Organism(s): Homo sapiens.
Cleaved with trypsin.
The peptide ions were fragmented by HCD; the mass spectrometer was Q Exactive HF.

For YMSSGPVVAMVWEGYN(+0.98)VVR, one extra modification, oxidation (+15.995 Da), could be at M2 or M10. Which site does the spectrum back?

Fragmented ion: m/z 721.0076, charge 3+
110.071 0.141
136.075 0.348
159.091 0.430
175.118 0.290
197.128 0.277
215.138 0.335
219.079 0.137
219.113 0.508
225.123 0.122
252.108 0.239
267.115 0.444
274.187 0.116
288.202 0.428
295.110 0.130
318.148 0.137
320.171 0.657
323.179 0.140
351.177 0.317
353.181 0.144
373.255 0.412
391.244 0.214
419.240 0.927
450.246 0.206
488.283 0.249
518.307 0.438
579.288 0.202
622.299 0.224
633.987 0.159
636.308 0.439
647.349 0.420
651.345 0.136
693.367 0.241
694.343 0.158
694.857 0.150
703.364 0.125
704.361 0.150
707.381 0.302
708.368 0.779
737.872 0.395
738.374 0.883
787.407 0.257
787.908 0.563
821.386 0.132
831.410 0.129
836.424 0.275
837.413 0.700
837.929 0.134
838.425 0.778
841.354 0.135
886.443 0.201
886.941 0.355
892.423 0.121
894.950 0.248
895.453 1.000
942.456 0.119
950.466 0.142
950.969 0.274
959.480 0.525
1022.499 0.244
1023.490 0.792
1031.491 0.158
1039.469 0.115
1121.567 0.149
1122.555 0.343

Checked against b(2) at 295.110, b(8) at 821.386 and b(9) at 892.423: M10 fits, no fit for M2. The modification sits at M10, so the peptide is YMSSGPVVAM(+15.99)VWEGYN(+0.98)VVR.

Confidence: 0.99
Annotated peaks: 136.075 is Y immonium, 159.091 is W immonium, 175.118 is y(1), 267.115 is a(2), 274.187 is y(2), 295.110 is b(2), 318.148 is int. VAM(+15.99), 373.255 is y(3), 488.283 is y(4), 651.345 is y(5), 708.368 is y(6), 821.386 is b(8), 837.413 is y(7), 837.929 is y(15)-H2O++, 892.423 is b(9), 1023.490 is y(8), 1039.469 is b(10), 1122.555 is y(9)